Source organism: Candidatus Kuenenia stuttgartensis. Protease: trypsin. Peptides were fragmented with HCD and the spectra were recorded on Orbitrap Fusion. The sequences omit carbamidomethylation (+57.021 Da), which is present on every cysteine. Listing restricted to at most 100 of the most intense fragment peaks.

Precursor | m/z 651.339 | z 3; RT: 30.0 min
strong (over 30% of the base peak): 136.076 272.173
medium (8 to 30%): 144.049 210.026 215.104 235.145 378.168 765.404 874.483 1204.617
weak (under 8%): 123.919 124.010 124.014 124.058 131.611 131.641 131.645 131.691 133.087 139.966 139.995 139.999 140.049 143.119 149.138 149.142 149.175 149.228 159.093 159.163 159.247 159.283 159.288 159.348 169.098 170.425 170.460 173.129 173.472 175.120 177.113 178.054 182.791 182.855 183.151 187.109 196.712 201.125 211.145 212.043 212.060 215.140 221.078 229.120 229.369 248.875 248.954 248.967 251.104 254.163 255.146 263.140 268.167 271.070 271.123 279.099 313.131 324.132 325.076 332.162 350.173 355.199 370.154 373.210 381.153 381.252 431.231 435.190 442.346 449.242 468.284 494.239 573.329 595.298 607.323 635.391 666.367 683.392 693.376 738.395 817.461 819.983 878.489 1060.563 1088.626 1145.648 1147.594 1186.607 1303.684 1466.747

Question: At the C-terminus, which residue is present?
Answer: R = arginine.

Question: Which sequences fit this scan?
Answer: VDYVGSWGPLILGHADPR
Estimated probability: 0.99

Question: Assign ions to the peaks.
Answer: {"136.076": "imm(Y)", "159.093": "imm(W)", "175.120": "y1", "183.151": "PL-CO internal", "187.109": "a2", "211.145": "PL internal", "215.104": "b2", "235.145": "YV-CO internal", "251.104": "DY-CO internal", "254.163": "y2-H2O", "255.146": "y2-NH3", "263.140": "YV internal", "268.167": "GPL internal", "272.173": "y2", "279.099": "DY internal", "324.132": "HAD internal", "350.173": "a3", "378.168": "b3", "381.153": "GHAD internal", "381.252": "GPLI internal", "431.231": "y8-NH3²⁺", "435.190": "DYVG internal", "573.329": "y11²⁺", "595.298": "y5", "666.367": "y12²⁺", "738.395": "y14²⁺", "765.404": "y7", "878.489": "y8", "1088.626": "y10", "1145.648": "y11"}

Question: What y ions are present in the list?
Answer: y1, y2, y5, y7, y8, y10, y11, y12 and y14.

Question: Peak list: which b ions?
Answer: b2 and b3.

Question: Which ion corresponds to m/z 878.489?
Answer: Peak m/z 878.489 -> y8: the last 8 residues (ILGHADPR), charge 1+.